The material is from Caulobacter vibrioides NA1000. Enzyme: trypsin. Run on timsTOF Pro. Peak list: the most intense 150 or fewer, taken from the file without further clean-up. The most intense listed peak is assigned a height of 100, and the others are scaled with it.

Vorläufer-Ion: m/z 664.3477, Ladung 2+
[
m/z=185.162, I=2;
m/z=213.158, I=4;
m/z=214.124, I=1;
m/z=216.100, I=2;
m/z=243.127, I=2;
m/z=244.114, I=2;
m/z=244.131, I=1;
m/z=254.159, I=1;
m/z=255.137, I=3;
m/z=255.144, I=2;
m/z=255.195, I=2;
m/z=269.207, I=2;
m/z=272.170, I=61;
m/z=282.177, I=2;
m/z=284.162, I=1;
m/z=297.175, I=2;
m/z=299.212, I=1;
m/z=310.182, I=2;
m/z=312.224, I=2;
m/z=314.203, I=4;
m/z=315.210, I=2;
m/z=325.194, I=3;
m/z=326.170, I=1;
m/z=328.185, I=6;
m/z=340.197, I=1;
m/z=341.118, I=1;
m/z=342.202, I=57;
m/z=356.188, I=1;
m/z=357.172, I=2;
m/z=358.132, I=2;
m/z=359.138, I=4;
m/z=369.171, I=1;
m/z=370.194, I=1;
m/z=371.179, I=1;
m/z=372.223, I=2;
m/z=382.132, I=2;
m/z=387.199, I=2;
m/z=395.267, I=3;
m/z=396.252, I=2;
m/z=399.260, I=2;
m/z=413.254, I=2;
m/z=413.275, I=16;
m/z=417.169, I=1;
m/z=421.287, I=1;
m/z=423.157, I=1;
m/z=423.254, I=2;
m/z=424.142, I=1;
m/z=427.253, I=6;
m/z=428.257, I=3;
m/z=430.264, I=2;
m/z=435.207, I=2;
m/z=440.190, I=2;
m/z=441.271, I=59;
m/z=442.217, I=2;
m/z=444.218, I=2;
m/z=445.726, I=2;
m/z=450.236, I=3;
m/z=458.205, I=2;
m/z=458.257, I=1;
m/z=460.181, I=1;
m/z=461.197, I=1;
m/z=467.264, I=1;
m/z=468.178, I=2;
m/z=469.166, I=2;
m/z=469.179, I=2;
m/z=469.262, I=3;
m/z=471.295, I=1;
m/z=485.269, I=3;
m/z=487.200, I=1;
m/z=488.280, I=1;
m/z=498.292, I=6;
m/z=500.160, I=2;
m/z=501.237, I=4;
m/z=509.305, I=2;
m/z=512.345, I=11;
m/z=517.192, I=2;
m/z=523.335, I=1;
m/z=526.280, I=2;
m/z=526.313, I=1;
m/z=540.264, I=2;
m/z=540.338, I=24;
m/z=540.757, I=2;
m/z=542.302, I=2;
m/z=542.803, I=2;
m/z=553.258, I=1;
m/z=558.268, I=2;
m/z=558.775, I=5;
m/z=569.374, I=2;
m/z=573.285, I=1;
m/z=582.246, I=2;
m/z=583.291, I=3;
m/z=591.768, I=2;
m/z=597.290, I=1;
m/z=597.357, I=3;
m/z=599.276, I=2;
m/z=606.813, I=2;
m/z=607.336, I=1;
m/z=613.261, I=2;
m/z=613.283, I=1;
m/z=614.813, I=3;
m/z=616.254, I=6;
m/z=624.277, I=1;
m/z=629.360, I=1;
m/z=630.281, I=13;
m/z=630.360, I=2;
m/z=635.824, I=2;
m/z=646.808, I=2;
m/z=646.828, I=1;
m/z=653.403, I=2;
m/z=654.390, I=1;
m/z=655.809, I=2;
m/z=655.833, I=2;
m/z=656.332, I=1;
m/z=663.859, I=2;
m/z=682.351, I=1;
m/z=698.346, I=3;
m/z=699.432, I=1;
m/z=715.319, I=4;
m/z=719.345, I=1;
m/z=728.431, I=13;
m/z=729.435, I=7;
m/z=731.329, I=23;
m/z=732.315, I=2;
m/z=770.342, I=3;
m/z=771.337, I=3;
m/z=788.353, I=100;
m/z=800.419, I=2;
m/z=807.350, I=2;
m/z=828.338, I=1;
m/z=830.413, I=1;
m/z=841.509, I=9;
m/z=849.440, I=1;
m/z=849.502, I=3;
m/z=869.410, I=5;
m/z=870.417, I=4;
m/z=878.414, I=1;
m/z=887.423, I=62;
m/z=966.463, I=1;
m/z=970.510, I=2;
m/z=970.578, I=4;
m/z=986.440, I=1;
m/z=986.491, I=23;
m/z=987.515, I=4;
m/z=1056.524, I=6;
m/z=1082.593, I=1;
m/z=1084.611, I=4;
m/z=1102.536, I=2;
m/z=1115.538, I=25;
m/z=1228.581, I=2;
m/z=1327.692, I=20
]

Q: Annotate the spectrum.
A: 272.170 is y2 +PR, 387.199 is y3 +D, 501.237 is y4 +N, 630.281 is y5 +E, 731.329 is y6 +T, 788.353 is y7 +G, 887.423 is y8 +V, 444.218 is y8^2, 986.491 is y9 +V, 1115.538 is y10 +E, 558.268 is y10^2, 614.813 is y11^2 +L, 213.158 is b2 +VL, 342.202 is b3 +E, 441.271 is b4 +V, 540.338 is b5 +V, 597.357 is b6 +G, 1056.524 is b10, 254.159 is y2-H2O, 255.144 is y2-NH3, 613.261 is y5-NH3, 770.342 is y7-H2O, 771.337 is y7-NH3, 869.410 is y8-H2O, 435.207 is y8-H2O^2, 423.254 is b4-H2O, 185.162 is a2, 314.203 is a3, 413.275 is a4, 512.345 is a5, 655.833 is p-NH3^2, 1327.692 is p, 328.185 is internal-EVV, 315.210 is a3 isotope, 656.332 is p-NH3^2 isotope, 870.417 is y8-H2O isotope

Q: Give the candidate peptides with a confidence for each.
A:
* VLEVVGTENDPR: 99%